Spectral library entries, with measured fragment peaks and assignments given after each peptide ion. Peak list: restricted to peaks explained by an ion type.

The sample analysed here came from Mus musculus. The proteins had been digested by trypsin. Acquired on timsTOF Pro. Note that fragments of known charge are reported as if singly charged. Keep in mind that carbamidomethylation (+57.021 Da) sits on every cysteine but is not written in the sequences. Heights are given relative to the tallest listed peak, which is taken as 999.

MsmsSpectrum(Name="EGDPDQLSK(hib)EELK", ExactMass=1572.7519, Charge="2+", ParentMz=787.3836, peaks=[(302.098, 15, "b3"), (518.279, 31, "y4"), (624.222, 30, "b6-H2O"), (642.235, 23, "b6"), (732.407, 14, "y5"), (737.313, 17, "b7-H2O"), (819.443, 89, "y6"), (932.527, 71, "y7"), (1175.617, 11, "y9"), (1254.650, 41, "y10-H2O"), (1272.670, 375, "y10"), (1387.690, 51, "y11"), (1573.758, 999, "p")])
Estimated probability: 90%

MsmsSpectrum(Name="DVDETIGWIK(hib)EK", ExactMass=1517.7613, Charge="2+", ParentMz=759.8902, peaks=[(258.145, 33, "y2-H2O"), (276.155, 52, "y2"), (312.119, 22, "b3-H2O"), (346.122, 57, "DET internal"), (459.169, 42, "b4"), (490.285, 188, "y3"), (542.208, 163, "b5-H2O"), (595.329, 22, "y9²⁺"), (603.372, 91, "y4"), (645.309, 54, "a6"), (655.295, 247, "b6-H2O"), (673.305, 41, "b6"), (712.308, 43, "b7-H2O"), (730.330, 95, "b7"), (789.455, 86, "y5"), (846.471, 999, "y6"), (916.395, 41, "b8"), (959.558, 338, "y7"), (1011.475, 28, "b9-H2O"), (1060.607, 196, "y8"), (1189.639, 26, "y9"), (1287.661, 22, "y10-NH3"), (1304.669, 150, "y10")])
Estimated probability: 90%

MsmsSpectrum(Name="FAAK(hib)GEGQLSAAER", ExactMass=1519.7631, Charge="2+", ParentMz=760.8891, peaks=[(504.283, 31, "b4"), (533.268, 13, "y5"), (646.353, 12, "y6"), (690.345, 17, "b6"), (831.430, 31, "y8"), (960.476, 13, "y9"), (988.510, 16, "b9"), (1017.496, 80, "y10"), (1231.628, 24, "y11"), (1302.669, 37, "y12"), (1520.769, 999, "p")])
Estimated probability: 90%